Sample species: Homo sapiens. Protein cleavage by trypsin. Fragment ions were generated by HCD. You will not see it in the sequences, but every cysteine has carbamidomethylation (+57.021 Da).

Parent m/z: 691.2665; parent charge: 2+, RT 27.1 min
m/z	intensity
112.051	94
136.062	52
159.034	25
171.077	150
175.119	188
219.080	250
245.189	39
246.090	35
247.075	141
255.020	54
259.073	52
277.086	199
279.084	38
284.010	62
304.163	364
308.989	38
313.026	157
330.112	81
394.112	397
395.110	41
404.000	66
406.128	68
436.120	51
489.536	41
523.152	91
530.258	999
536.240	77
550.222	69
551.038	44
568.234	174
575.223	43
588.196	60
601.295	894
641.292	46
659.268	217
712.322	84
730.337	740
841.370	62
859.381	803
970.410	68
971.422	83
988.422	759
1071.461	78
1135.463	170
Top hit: DMM(+15.99)EEEAPEER
Est. probability: 99%
Formula: C53H84N14O25S2; Mass error: +0.8 ppm; Backbone bonds with an ion: 8 of 10; Source protein: GON-4-like protein (GON4L, Q3T8J9); Position in protein: 1915-1925; Taxon: Homo sapiens; Measured neutral mass: 1380.518 Da; Residues the ladder does not order: D1-M2, P8-E9
Labelled peaks:
530.258	y(4)
601.295	y(5)
859.381	y(7)
988.422	y(8)
730.337	y(6)
394.112	b(3)
304.163	y(2)
219.080	a(2)
659.268	precursor-CH4SO^2
277.086	int. M(+15.99)E
175.119	y(1)
568.234	y(9)^2
1135.463	y(9)
247.075	b(2)
523.152	b(4)
712.322	y(6)-H2O
971.422	y(8)-H2O 13C
330.112	b(3)-CH4SO
1071.461	y(9)-CH4SO
406.128	int. M(+15.99)EE
970.410	y(8)-H2O
841.370	y(7)-H2O
588.196	b(5)-CH4SO
259.073	int. M(+15.99)E-H2O
279.084	int. MM(+15.99)